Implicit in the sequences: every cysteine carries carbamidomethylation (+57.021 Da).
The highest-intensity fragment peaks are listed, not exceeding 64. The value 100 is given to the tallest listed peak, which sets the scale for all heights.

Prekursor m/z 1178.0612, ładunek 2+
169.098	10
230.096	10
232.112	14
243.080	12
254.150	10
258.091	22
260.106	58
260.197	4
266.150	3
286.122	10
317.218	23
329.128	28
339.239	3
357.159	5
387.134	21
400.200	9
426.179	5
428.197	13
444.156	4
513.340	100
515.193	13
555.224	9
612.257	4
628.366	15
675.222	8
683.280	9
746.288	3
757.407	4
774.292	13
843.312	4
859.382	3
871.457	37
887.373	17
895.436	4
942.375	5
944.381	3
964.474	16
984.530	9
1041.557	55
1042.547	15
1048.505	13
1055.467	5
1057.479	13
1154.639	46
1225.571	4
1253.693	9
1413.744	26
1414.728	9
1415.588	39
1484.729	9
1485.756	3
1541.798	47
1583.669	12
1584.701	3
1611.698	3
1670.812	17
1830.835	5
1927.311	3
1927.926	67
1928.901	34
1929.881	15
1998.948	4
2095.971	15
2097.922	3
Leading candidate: VCPAPCEGACVLGINEDPVGIK
Assignment confidence: near certain
PTMs: only the fixed ones; Molecular formula: C99H163N27O33S3; Calculated monoisotopic mass: 2354.1069 Da; Mass error: +0.4 ppm; Backbone bonds with an ion: 14 of 21; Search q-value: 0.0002; Order not shown by the fragments: V1-C2, P5-E7, G8-A9, C10-V11, P18-V19, I21-K22
Matched peaks:
169.098	10 <internal-PA>
230.096	10 <internal-CP-CO>
232.112	14 <a(2)>
243.080	12 <none>
254.150	10 <internal-PVG>
258.091	22 <internal-CP>
260.106	58 <b(2)>
260.197	4 <y(2)>
266.150	3 <internal-PAP>
286.122	10 <none>
317.218	23 <y(3)>
329.128	28 <internal-CPA>
339.239	3 <none>
357.159	5 <b(3)>
387.134	21 <internal-PCE>
400.200	9 <a(4)>
426.179	5 <internal-CPAP>
428.197	13 <b(4)>
444.156	4 <internal-PCEG>
513.340	100 <y(5)>
515.193	13 <internal-PCEGA>
555.224	9 <internal-PAPCE>
612.257	4 <none>
628.366	15 <y(6)>
675.222	8 <internal-PCEGAC>
683.280	9 <none>
746.288	3 <none>
757.407	4 <y(7)>
774.292	13 <none>
843.312	4 <none>
859.382	3 <none>
871.457	37 <y(8)>
887.373	17 <none>
895.436	4 <none>
942.375	5 <b(9)>
944.381	3 <none>
964.474	16 <y(18)^2>
984.530	9 <y(9)>
1041.557	55 <y(10)>
1042.547	15 <none>
1048.505	13 <y(20)^2>
1055.467	5 <none>
1057.479	13 <none>
1154.639	46 <y(11)>
1225.571	4 <none>
1253.693	9 <none>
1413.744	26 <y(13)>
1414.728	9 <none>
1415.588	39 <none>
1484.729	9 <none>
1485.756	3 <none>
1541.798	47 <y(15)>
1583.669	12 <none>
1584.701	3 <none>
1611.698	3 <none>
1670.812	17 <none>
1830.835	5 <none>
1927.311	3 <none>
1927.926	67 <y(18)>
1928.901	34 <none>
1929.881	15 <none>
1998.948	4 <y(19)>
2095.971	15 <none>
2097.922	3 <none>

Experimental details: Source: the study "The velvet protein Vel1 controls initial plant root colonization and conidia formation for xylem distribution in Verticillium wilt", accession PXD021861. Biological source: Verticillium dahliae JR2. Conditions of this sample: strain: JR2; material: mycelium; medium: potato dextrose medium; time: 72 h growth; extract: GFP-Trap affinity pull-down. Digestion protease: trypsin. Mass spectrometer used: Q Exactive HF. The software merged each recognised isotope cluster into one peak at charge 1.